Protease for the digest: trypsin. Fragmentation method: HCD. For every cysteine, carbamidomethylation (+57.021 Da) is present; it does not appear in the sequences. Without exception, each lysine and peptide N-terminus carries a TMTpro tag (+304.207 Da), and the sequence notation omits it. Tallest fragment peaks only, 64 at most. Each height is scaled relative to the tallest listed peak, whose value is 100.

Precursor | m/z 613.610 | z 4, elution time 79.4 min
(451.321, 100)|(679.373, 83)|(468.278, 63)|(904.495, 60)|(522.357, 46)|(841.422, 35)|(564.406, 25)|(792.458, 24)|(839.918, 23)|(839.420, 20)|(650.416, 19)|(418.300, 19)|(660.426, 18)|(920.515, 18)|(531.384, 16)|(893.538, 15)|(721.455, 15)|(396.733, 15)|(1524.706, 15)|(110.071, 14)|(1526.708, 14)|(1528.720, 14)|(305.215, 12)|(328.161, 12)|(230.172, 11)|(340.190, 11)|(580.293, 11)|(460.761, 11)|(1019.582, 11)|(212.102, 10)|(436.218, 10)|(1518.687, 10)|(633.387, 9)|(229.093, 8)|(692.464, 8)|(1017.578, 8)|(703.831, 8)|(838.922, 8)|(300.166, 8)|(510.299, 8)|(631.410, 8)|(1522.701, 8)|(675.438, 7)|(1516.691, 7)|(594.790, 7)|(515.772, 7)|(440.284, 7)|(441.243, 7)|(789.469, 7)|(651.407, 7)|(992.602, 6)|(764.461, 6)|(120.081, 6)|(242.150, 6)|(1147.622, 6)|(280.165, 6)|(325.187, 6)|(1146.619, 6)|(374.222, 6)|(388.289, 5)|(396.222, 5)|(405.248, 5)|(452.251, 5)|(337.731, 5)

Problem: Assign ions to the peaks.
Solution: 451.32 y1+ +K | 522.36 y2+ +A | 650.42 y3+ +Q | 721.46 y4+ +A | 893.54 y6+ +TA | 992.60 y7+ +V | 468.28 b1+ +Y | 679.37 b3+ +PN | 792.46 b4+ +L | 920.52 b5+ +Q | 1019.58 b6+ +V | 633.39 y3-NH3+ | 440.28 a1+ | 764.46 a4+ | 212.10 int PN | 229.09 int GGN | 242.15 int LQ | 325.19 int PNL | 328.16 int GGNV | 305.22 whole tag

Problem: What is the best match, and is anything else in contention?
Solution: {"YPNLQVIGGNVVTAAQAK": "99%"}

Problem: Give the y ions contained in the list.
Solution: y1, y2, y3, y4, y6 and y7.

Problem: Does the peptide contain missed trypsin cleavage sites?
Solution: Count: 0.

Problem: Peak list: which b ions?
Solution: b1, b3, b4, b5 and b6.